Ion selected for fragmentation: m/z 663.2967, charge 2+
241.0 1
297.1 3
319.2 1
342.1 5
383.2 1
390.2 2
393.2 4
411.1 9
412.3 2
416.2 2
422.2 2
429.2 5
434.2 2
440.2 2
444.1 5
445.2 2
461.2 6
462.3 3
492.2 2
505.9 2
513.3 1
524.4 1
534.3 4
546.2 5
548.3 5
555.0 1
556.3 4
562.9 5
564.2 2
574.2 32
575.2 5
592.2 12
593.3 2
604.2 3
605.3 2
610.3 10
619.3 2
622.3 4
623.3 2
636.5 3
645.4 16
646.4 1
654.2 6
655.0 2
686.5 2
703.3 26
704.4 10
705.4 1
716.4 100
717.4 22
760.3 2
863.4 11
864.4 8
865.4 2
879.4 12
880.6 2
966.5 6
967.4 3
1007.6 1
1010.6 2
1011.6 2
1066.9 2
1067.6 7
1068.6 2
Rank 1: EETSYPASAAGDK
How sure: almost certain, 99%
Mods: none; Monoisotopic mass: 1324.5783 Da; Intensity explained: 52%; Measured neutral mass: 1324.579 Da
What each peak is: 716.4 (y8), 717.4 (y8 13C), 592.2 (b5-H2O), 879.4 (y9), 610.3 (b5), 1067.6 (y11), 461.2 (y5), 966.5 (y10), 342.1 (b3-H2O), 548.3 (y6), 429.2 (b4-H2O), 444.1 (y5-NH3), 534.3 (y11++), 967.4 (y10 13C), 390.2 (y4), 880.6 (y9 13C), 1068.6 (y11 13C), 593.3 (b5-H2O 13C), 445.2 (y5-NH3 13C), 319.2 (y3)

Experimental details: Sampled organism(s): Bacillus subtilis subsp. subtilis str. 168. Conditions of this sample: strain: 168 trp+; material: cells (intracellular proteins); extract: Lys-C digest; method: LTQ Orbitrap Elite, CID. MS/MS fragmentation: CID. Fragment m/z values are accurate only to about 0.5.